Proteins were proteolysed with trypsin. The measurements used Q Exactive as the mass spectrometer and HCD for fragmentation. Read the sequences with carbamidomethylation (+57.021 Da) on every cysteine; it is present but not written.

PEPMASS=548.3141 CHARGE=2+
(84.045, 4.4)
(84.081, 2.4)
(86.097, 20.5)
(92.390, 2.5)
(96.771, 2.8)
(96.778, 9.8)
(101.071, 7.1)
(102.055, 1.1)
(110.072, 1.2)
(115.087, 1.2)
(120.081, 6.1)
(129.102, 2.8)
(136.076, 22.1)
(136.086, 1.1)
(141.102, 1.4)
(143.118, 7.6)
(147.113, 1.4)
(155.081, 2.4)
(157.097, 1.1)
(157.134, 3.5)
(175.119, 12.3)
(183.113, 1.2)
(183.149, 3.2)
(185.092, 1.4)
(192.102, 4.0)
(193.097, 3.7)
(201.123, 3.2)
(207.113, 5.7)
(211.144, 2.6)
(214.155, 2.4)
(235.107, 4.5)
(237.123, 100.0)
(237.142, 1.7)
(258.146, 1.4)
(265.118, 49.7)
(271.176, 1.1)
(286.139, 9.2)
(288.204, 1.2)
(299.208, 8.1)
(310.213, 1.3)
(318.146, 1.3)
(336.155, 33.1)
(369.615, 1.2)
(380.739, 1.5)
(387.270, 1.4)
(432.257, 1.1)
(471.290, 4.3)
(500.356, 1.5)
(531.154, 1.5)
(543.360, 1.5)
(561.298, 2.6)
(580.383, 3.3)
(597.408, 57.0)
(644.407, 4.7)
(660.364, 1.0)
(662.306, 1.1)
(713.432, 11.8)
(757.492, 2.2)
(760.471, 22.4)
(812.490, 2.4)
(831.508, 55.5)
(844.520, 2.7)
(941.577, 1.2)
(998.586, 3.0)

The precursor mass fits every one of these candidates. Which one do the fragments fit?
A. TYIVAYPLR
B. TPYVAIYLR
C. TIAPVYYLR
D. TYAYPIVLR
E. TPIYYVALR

Select D (TYAYPIVLR).

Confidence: confident
Peak annotations:
237.123 → a2
597.408 → y5
831.508 → y7
265.118 → b2
336.155 → b3
760.471 → y6
136.076 → imm. Y
86.097 → imm. L/I
175.119 → y1
299.208 → y5²⁺
207.113 → int(YA-CO)
235.107 → int(YA)
580.383 → y5-NH3
183.149 → int(PI-CO)
211.144 → int(PI)
500.356 → y4
380.739 → y6²⁺
387.270 → y3
318.146 → b3-H2O
310.213 → int(PIV)
288.204 → y2
271.176 → y2-NH3